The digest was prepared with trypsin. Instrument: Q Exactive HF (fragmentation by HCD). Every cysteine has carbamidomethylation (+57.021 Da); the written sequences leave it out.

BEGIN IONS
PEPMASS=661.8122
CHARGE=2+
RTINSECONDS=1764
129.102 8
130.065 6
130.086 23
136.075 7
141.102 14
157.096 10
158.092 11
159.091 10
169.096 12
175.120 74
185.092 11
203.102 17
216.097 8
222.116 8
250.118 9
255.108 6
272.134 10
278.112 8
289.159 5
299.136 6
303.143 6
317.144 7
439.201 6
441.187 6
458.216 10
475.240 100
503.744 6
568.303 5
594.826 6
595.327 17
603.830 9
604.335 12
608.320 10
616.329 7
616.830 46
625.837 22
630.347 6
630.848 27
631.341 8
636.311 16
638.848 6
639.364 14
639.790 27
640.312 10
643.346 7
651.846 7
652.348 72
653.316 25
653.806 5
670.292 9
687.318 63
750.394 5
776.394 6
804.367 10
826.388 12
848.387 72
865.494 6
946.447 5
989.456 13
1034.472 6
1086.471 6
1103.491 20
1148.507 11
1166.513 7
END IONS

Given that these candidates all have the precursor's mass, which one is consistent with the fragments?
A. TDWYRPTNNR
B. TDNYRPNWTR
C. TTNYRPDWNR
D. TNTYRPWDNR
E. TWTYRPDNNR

Answer: C
Counting the matched b and y ions gives 4 for A, 2 for B, 11 for C, 9 for D and 4 for E.

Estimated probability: 99%
Labelled peaks: 136.075 -> Y immonium; 158.092 -> y1-NH3; 159.091 -> W immonium; 175.120 -> y1; 185.092 -> b2-H2O; 203.102 -> b2; 216.097 -> int TN; 250.118 -> int NY-CO; 272.134 -> y2-NH3; 278.112 -> int NY; 289.159 -> y2; 299.136 -> b3-H2O; 317.144 -> b3; 458.216 -> y3-NH3; 475.240 -> y3; 503.744 -> y7^2+; 636.311 -> b5; 670.292 -> y5-NH3; 687.318 -> y5; 826.388 -> y6-NH3; 848.387 -> b7; 989.456 -> y7-NH3; 1034.472 -> b8; 1103.491 -> y8-NH3; 1148.507 -> b9